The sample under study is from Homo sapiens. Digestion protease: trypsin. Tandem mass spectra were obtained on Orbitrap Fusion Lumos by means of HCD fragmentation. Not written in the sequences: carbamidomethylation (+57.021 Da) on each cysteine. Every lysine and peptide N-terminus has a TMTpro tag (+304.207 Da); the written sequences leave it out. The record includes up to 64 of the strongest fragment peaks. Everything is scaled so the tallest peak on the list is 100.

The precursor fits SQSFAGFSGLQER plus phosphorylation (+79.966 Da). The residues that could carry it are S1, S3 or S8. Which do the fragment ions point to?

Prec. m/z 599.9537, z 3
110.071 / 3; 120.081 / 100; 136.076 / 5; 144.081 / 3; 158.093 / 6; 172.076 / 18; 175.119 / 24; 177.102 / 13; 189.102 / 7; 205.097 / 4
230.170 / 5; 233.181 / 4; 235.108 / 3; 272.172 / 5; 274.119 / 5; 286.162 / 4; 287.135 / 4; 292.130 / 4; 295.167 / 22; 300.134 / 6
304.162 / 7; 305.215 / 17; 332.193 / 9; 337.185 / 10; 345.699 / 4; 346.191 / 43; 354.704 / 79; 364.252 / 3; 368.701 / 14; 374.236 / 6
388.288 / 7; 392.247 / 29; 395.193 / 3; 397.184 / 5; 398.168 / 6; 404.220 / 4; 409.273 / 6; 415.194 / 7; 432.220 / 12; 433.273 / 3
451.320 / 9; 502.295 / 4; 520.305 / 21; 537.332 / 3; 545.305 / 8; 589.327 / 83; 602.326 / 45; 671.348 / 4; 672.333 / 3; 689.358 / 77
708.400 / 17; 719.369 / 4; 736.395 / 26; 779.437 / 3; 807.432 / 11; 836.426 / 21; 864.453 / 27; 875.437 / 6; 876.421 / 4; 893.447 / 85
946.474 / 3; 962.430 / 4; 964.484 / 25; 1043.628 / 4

S3 is the site: SQS[+79.9663]FAGFSGLQER. b1 at 392.247 and b2 at 520.305: consistent with S3, not with S1. The signal assigned to y6 at 689.358, y8 at 893.447 and y9 at 964.484 is compatible with S3 and not with S8.

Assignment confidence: near certain
Interpreted peaks:
mz,ion
120.081,imm. F
158.093,y1-NH3
175.119,y1
177.102,internal GF-CO
205.097,internal GF
235.108,internal FS
274.119,internal GFS-H2O
287.135,y2-NH3
292.130,internal GFS
304.162,y2
305.215,intact tag
364.252,a1
392.247,b1
415.194,y3-NH3
432.220,y3
502.295,b2-H2O
520.305,b2
545.305,y4
589.327,b3-H3PO4
602.326,y5
671.348,y6-H2O
672.333,y6-NH3
689.358,y6
736.395,b4-H3PO4
807.432,b5-H3PO4
836.426,y7
864.453,b6-H3PO4
875.437,y8-H2O
876.421,y8-NH3
893.447,y8
946.474,y9-H2O
962.430,b6
964.484,y9